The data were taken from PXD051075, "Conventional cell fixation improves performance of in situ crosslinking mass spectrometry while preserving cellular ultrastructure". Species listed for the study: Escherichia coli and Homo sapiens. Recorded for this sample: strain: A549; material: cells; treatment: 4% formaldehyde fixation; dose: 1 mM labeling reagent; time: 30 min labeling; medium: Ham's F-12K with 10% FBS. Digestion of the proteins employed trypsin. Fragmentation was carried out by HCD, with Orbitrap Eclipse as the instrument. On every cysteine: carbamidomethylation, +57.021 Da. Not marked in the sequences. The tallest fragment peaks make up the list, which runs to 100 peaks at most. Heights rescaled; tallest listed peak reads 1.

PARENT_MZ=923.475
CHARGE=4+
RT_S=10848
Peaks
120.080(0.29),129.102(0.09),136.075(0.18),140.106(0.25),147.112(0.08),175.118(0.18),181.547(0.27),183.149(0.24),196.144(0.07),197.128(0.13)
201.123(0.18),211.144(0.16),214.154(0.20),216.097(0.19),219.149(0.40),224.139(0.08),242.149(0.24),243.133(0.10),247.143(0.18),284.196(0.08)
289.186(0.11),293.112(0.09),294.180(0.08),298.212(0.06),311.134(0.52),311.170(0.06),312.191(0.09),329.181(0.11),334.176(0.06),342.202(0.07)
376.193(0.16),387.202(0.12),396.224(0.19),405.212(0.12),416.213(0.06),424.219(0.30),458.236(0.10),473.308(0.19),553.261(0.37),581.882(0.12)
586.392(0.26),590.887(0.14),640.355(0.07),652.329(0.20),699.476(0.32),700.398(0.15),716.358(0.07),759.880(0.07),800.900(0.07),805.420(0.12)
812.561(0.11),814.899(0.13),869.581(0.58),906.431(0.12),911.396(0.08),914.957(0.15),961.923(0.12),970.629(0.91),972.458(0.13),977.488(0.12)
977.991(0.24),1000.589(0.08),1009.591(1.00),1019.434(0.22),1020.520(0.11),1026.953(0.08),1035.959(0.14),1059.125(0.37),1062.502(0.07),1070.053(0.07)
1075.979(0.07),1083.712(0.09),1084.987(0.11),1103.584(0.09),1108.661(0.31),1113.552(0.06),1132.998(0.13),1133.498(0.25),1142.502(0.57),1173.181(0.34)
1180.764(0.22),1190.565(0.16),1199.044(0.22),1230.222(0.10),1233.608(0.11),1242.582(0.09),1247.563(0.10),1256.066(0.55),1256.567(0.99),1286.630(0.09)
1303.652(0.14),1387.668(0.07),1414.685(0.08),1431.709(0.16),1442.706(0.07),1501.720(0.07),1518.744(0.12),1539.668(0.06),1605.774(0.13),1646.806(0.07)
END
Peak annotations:
- y1, 147.112
- y3, 289.186
- y4, 473.308
- y5, 586.392
- y6, 699.476
- y7, 812.561
- y8, 869.581
- y9, 970.629
- y10, 1083.712
- y11, 1180.764
- y11²⁺, 590.887
- b2, 247.143
- b3, 334.176
- b4, 405.212
- b9, 972.458
- b16²⁺, 911.396
- b17²⁺, 961.923
- b19²⁺, 1084.987
- b20²⁺, 1142.502
- b21²⁺, 1199.044
- b22²⁺, 1256.066
- y1-H2O, 129.102
- y2-NH3, 201.123
- y11-H2O²⁺, 581.882
- b4-H2O, 387.202
- b19-H2O²⁺, 1075.979
- b20-H2O²⁺, 1133.498
- a2, 219.149
- internal GII, 284.196
- internal PLT-H2O, 294.180
- internal PLT, 312.191
- immonium F, 120.080
- b22²⁺ isotope, 1256.567
Candidate sequences:
- FVSAIEGMHPNQEDHETFVDINPLTGIILK[+56.0262]AAK (good, 90%)
PTMs: propionylation on K30
Observed mass: 3689.871 Da
Stretches of unproven order: F1-V2, I5-H9, P10-E16, F18-V19